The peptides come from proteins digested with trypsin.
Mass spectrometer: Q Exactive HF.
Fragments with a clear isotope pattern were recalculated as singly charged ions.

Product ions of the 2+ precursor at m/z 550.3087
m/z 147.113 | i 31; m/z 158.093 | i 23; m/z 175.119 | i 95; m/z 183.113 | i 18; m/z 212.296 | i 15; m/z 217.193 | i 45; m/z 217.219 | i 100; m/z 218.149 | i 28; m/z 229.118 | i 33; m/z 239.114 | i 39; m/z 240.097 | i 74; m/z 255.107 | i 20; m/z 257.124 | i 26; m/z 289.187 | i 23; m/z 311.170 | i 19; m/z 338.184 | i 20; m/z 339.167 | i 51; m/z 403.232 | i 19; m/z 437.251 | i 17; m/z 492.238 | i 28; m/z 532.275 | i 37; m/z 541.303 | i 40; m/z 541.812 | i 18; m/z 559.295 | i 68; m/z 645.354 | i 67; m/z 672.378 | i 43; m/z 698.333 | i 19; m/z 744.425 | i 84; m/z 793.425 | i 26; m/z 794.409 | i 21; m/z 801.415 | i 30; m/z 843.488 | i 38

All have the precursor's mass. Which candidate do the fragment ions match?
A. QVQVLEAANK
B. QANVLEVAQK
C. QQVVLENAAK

Option C. Matches (b and y ions) = 5 for A, 1 for B and 9 for C.

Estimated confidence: 0.99
Explained peaks: 744.43 is y7, 240.10 is b2-NH3, 645.35 is y6, 339.17 is b3-NH3, 541.30 is precursor-H2O++, 239.11 is b2-H2O, 843.49 is y8, 532.28 is y5, 147.11 is y1, 218.15 is y2, 793.43 is b7-H2O, 257.12 is b2, 289.19 is y3, 794.41 is b7-NH3, 338.18 is b3-H2O, 403.23 is y4, 437.25 is b4-H2O